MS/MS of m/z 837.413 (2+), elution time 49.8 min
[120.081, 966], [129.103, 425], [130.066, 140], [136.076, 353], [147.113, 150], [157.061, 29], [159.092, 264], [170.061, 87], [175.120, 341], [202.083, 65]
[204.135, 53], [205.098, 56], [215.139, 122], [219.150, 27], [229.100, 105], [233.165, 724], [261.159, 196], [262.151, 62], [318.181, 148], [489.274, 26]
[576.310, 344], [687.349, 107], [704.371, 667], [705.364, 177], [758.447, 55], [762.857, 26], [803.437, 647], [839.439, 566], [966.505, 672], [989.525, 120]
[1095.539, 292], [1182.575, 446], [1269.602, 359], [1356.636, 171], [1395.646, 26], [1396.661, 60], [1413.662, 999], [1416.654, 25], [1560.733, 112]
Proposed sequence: IFGSSSEYVQSNISR (secure)
Cleavages seen: 13 of 14 | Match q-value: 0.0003
Annotated peaks: 175.12 y1 | 262.15 y2 | 489.27 y4 | 576.31 y5 | 704.37 y6 | 803.44 y7 | 966.51 y8 | 1095.54 y9 | 1182.58 y10 | 1269.60 y11 | 1356.64 y12 | 1413.66 y13 | 1560.73 y14 | 261.16 b2 | 318.18 b3 | 687.35 y6-NH3 | 1395.65 b13-NH3 | 233.17 a2 | 202.08 int(SN) | 205.10 int(FG) | 120.08 immonium F | 136.08 immonium Y

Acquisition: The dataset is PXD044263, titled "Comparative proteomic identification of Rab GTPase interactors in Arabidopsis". The sample was sourced from Arabidopsis thaliana. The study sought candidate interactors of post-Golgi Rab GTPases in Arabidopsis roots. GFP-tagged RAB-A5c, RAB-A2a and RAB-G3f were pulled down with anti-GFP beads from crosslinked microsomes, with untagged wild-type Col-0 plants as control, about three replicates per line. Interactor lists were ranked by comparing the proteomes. Conditions of this sample: strain: Col-0; material: roots; treatment: naphthyl acetic acid; dose: 5 µM; time: 3 days after treatment (17 days growth); medium: 0.3x Murashige and Skoog, 1% sucrose, liquid; extract: anti-GFP co-immunoprecipitation of crosslinked microsomes. enzyme=trypsin. Spectra from Q Exactive.